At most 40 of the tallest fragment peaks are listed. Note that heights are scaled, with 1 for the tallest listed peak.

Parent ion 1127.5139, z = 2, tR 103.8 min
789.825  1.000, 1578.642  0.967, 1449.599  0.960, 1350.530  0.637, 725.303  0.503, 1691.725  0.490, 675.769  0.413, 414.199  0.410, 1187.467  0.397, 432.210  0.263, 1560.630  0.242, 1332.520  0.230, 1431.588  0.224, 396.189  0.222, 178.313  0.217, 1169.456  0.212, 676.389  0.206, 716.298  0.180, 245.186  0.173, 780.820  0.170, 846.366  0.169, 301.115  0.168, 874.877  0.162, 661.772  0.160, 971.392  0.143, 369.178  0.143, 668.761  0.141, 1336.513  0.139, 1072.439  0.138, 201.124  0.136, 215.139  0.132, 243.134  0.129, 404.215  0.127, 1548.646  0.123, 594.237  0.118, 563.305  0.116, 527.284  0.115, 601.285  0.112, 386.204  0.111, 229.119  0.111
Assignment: EIGSSAHC[+57.0215]ETDYVEIGSSSIL
ID confidence: confident, 99%
Could also be: none found
Modified residues: carbamidomethylation on C8
Error: +1.1 ppm
Explained intensity: 79%
Organism: Homo sapiens
Precursor neutral mass: 2253.013 Da
Assigned peaks: 201.12 -> internal SI; 215.14 -> a2; 229.12 -> internal VE; 243.13 -> b2; 245.19 -> y2; 369.18 -> b4-H2O; 563.31 -> y6; 594.24 -> b11²⁺; 675.77 -> b12²⁺; 676.39 -> y7; 716.30 -> b13-H2O²⁺; 725.30 -> b13²⁺; 780.82 -> b14-H2O²⁺; 789.83 -> b14²⁺; 846.37 -> b15²⁺; 874.88 -> b16²⁺; 971.39 -> b9; 1072.44 -> b10; 1169.46 -> b11-H2O; 1187.47 -> b11; 1332.52 -> b12-H2O; 1350.53 -> b12; 1431.59 -> b13-H2O; 1449.60 -> b13; 1560.63 -> b14-H2O; 1578.64 -> b14; 1691.73 -> b15

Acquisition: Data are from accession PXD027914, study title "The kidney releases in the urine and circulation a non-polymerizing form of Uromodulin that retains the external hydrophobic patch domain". The sample was prepared from Homo sapiens. Digest: chymotrypsin. Spectra were acquired by HCD fragmentation.